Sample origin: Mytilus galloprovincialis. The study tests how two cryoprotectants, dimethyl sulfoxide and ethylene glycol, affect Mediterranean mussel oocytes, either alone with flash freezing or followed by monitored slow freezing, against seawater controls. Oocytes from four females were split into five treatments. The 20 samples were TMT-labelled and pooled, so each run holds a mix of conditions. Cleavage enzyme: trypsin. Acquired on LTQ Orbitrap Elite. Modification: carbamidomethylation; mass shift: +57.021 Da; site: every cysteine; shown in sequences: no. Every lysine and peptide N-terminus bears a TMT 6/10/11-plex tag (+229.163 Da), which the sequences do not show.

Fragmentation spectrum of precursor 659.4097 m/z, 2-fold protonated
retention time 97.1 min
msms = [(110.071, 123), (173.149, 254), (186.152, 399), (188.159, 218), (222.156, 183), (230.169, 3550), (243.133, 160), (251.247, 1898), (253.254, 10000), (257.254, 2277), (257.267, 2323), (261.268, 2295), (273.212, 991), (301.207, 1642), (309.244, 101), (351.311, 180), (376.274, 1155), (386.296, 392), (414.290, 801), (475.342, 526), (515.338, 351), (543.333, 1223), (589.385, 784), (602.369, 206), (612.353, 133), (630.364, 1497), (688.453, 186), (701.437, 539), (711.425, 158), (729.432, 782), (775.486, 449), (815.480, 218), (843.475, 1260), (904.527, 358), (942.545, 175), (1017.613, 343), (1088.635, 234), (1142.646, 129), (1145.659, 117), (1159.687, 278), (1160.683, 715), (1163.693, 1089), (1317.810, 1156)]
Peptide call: ALESVNVK [0.99]
Molecular formula: C53[13C]8H106N12[15N]2O17; Error: -1.6 ppm; Bonds covered: 7 of 7; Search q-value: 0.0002; Measured neutral mass: 1316.805 Da
Peak identities:
376.274  y1
475.342  y2
589.385  y3
688.453  y4
775.486  y5
904.527  y6
1017.613  y7
301.207  b1
414.290  b2
543.333  b3
630.364  b4
729.432  b5
843.475  b6
942.545  b7
612.353  b4-18
711.425  b5-18
273.212  a1
386.296  a2
515.338  a3
602.369  a4
701.437  a5
815.480  a6
1317.810  precursor
230.169  whole tag